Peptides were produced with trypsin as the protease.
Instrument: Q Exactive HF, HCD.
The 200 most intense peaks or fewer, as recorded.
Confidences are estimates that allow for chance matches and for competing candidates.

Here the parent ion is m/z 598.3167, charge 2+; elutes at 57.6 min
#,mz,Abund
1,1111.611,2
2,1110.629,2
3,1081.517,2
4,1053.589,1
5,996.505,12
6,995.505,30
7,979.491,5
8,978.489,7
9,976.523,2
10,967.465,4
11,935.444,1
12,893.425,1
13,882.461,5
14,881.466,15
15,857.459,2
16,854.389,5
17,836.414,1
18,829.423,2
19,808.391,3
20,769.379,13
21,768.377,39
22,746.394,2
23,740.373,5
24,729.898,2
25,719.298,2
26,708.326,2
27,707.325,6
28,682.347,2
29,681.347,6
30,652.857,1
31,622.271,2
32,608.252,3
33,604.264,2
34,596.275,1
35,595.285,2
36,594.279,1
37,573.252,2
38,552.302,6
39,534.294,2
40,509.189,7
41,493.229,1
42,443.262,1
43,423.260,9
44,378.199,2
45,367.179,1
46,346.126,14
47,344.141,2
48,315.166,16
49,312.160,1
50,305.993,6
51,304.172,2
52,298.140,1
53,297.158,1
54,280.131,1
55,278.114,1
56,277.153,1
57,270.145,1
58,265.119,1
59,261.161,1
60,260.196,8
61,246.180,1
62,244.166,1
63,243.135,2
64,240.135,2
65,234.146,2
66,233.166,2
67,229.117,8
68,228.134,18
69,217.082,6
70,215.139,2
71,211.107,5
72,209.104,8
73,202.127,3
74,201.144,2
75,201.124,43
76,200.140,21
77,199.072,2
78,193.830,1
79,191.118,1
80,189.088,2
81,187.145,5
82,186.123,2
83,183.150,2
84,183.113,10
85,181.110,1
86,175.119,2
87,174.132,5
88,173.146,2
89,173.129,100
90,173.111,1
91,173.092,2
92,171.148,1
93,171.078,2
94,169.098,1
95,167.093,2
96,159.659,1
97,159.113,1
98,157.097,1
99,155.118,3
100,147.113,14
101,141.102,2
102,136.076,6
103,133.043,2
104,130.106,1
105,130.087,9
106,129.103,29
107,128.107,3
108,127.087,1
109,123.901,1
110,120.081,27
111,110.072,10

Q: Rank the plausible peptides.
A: SLNISEEYLK
Assignment confidence: confident
Other candidates: none

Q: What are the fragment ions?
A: y1 +K 147.11; y2 +L 260.20; y3 +Y 423.26; y4 +E 552.30; y5 +E 681.35; y6 +S 768.38; y7 +I 881.47; y8 +N 995.51; b2 +SL 201.12; b3 +N 315.17; y1-H2O 129.10; y1-NH3 130.09; y4-H2O 534.29; b2-H2O 183.11; b3-H2O 297.16; b3-NH3 298.14; a2 173.13; internal SE-CO 189.09; internal SE-H2O 199.07; internal LN-CO 200.14; internal SE 217.08; internal LN 228.13; internal YL 277.15; internal SEE 346.13; internal SEEY 509.19; immonium Y 136.08; y1-H2O M+1 130.11; a2 M+1 174.13; internal LN-CO M+1 201.14; b2 M+1 202.13; y5 M+1 682.35; y6 M+1 769.38; y7 M+1 882.46; y8 M+1 996.51

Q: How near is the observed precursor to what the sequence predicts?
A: Expected m/z 598.3139; deviation +4.7 ppm.

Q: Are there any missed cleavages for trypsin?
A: Zero.